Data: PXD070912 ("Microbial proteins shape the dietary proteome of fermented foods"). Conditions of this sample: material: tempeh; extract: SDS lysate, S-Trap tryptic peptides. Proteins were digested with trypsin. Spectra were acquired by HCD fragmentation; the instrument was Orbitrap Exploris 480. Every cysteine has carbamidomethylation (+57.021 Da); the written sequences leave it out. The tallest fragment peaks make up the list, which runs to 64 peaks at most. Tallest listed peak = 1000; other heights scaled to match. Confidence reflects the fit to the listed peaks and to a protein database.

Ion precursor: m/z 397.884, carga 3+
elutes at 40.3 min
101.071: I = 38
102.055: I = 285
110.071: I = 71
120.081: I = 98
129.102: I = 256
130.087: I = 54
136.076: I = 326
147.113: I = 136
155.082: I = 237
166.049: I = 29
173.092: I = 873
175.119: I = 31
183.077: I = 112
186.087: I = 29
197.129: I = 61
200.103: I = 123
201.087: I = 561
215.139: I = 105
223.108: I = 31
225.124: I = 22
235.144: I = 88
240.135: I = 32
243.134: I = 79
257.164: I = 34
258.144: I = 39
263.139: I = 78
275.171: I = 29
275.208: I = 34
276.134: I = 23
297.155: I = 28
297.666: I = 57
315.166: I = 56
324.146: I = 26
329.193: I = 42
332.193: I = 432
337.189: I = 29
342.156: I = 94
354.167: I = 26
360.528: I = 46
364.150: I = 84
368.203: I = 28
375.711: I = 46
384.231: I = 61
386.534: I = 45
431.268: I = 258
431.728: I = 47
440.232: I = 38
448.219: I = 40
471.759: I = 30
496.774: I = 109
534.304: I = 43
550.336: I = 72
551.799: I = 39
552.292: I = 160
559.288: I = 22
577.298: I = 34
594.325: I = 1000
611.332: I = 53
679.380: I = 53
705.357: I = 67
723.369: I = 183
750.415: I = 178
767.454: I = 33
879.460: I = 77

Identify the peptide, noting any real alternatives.
#1 AQLEAEFQKK (prob. 99%)

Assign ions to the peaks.
ion	m/z
imm. Q	101.071
imm. E	102.055
imm. F	120.081
y1-H2O	129.102
y1-NH3	130.087
y1	147.113
b2-NH3	183.077
b2	200.103
y2	275.208
y6++	375.711
y7++	440.232
y8++	496.774
y4	550.336
y9-H2O++	551.799
y9-NH3++	552.292
y5	679.380
y6	750.415
y7	879.460